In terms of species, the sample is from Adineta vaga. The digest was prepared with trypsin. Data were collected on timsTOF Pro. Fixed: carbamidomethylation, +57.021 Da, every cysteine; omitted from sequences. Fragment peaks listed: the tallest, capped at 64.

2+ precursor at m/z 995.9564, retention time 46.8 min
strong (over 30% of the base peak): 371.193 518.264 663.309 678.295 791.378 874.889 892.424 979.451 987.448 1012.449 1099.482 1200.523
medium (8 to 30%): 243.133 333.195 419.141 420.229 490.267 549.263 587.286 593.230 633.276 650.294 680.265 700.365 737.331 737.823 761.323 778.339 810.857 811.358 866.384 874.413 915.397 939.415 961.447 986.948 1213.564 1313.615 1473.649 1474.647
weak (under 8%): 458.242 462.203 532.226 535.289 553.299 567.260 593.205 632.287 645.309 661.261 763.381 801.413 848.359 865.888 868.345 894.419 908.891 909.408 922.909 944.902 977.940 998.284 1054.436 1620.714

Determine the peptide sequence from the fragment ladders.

Given a precursor m/z of 995.9564 and a charge of 2+, the neutral mass equals 1989.898 Da.

y-ion ladder, read starting at the C-terminus, from H2O plus a proton (19.018):
y2 333.195: +314.177 = a gap that could be K + W
y3 420.229: +87.034 = S
y4 549.263: +129.034 = E
y5 663.309: +114.046 = N
y6 778.339: +115.030 = D
y7 915.397: +137.058 = H
y8 1012.449: +97.052 = P
y9 1099.482: +87.033 = S
y10 1200.523: +101.041 = T
y11 1313.615: +113.092 = L/I
y12 1473.649: +160.034 = C(+57.02)
y13 1620.714: +147.065 = F
Delta (MH+ - last y): 370.19 = an unread stretch

Beginning at a proton (1.007), read the b ions from the N-terminus:
b2 243.133: +242.126 = a gap that could be E + L/I, or K + N
b3 371.193: +128.060 = Q
b4 518.264: +147.071 = F
b5 678.295: +160.031 = C(+57.02)
b6 791.378: +113.083 = L/I
b7 892.424: +101.046 = T
b8 979.451: +87.027 = S
b10 1213.564: +234.113 = a gap that could be A + Y, or F + S, or H + P

These singly charged ions give only part of the sequence: <242.126>QFCLTSPHDNES<314.177>. Any L could be I.

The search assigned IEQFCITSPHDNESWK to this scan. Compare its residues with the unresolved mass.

- IE: calculated 242.127, observed 242.126
- WK: calculated 314.174, observed 314.177
The whole peptide comes to 1989.889 Da, against 1989.898 measured.

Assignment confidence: 99%
Explained peaks:
| m/z | ion |
|---|---|
| 333.195 | y2 +WK |
| 420.229 | y3 +S |
| 549.263 | y4 +E |
| 663.309 | y5 +N |
| 778.339 | y6 +D |
| 915.397 | y7 +H |
| 1012.449 | y8 +P |
| 1099.482 | y9 +S |
| 1200.523 | y10 +T |
| 1313.615 | y11 +I |
| 1473.649 | y12 +C |
| 737.331 | y12^2 |
| 1620.714 | y13 +F |
| 810.857 | y13^2 |
| 874.889 | y14^2 +Q |
| 939.415 | y15^2 +E |
| 243.133 | b2 +IE |
| 371.193 | b3 +Q |
| 518.264 | b4 +F |
| 678.295 | b5 +C |
| 791.378 | b6 +I |
| 892.424 | b7 +T |
| 979.451 | b8 +S |
| 1213.564 | b10 +PH |
| 922.909 | b15^2 |
| 645.309 | y5-H2O |
| 761.323 | y6-NH3 |
| 865.888 | y14-H2O^2 |
| 866.384 | y14-NH3^2 |
| 661.261 | b5-NH3 |
| 874.413 | b7-H2O |
| 961.447 | b8-H2O |
| 490.267 | a4 |
| 650.294 | a5 |
| 763.381 | a6 |
| 986.948 | precursor-H2O^2 |
| 987.448 | precursor-NH3^2 |
| 462.203 | internal CITS |
| 593.230 | internal PHDNE |
| 680.265 | internal PHDNES |
| 811.358 | y13^2 isotope |
| 1474.647 | y12 isotope |